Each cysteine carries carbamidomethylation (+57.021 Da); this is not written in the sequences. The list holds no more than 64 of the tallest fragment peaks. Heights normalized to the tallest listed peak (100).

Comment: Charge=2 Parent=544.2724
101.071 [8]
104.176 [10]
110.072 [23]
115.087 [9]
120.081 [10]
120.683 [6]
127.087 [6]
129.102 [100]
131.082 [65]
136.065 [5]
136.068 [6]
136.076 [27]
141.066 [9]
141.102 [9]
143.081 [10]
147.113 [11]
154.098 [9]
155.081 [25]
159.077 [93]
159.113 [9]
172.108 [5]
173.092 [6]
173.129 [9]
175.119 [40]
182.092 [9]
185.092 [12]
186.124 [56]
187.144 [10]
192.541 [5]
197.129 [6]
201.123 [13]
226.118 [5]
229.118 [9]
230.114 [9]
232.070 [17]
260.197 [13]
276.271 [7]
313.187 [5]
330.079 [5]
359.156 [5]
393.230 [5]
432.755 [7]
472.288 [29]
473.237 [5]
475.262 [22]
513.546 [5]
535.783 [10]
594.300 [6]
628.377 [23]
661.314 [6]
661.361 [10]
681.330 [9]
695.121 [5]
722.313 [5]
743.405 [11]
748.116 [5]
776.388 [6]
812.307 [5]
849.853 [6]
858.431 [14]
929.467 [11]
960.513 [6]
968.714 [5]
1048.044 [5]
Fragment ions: a2 = 131.08, b2-H2O = 141.07, b2 = 159.08, y1 = 175.12, b3 = 230.11, int DGVS = 359.16, y4 = 472.29, y6 = 628.38, y7 = 743.41, y8 = 858.43, y9 = 929.47
Plausible peptides:
1. SAADDGVSPLR (very high, 99%)
Formula: C44H74N14O18
Calculated mass: 1086.5306 Da
Mass error: -0.3 ppm
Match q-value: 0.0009
Source protein: NEDD4-binding protein 2-like 2 (N4bp2l2, Q8JZS6)
Location: 28-38
Species: Mus musculus
Order taken from the database: S1-A2, G6-V7, S8-L10

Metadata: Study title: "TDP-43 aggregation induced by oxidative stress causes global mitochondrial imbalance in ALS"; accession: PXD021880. Source organism: Mus musculus. The enzyme used for digestion was trypsin. Instrument | Q Exactive HF. Note that fragments of known charge are reported as if singly charged.